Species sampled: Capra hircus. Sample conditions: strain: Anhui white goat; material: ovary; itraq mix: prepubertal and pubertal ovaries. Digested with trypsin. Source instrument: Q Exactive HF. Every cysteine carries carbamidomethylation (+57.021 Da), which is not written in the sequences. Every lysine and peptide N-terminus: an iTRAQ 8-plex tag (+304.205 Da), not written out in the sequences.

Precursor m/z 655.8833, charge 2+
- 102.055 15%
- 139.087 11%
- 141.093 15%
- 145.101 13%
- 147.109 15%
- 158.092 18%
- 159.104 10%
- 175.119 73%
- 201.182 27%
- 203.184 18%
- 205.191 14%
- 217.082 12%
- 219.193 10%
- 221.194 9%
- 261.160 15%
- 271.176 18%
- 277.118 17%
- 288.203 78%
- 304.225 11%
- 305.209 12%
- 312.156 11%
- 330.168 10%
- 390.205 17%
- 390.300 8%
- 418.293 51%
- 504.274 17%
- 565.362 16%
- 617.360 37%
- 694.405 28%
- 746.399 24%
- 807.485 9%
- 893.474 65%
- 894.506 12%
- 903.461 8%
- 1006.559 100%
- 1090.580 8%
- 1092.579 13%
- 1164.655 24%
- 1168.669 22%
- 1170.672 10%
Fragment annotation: y1 +R at 175.119, y2 +L at 288.203, y4 +SE at 504.274, y5 +L at 617.360, y6 +E at 746.399, y7 +F at 893.474, b1 +L at 418.293, b2 +F at 565.362, b3 +E at 694.405, b4 +L at 807.485, b5 +S at 894.506, y1-17 at 158.092, y2-17 at 271.176, a1 at 390.300, SE internal at 217.082, FE internal at 277.118, imm E at 102.055, whole tag at 305.209
Likeliest peptide: LFELSELR 98%
Modifications: only the fixed ones
Elemental formula: C53[13C]7H99N14[15N]O17
Monoisotopic mass: 1309.7549 Da
Precursor mass error: -2.1 ppm
Explained intensity: 57%
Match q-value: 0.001
Measured neutral mass: 1309.752 Da
Order not shown by the fragments: none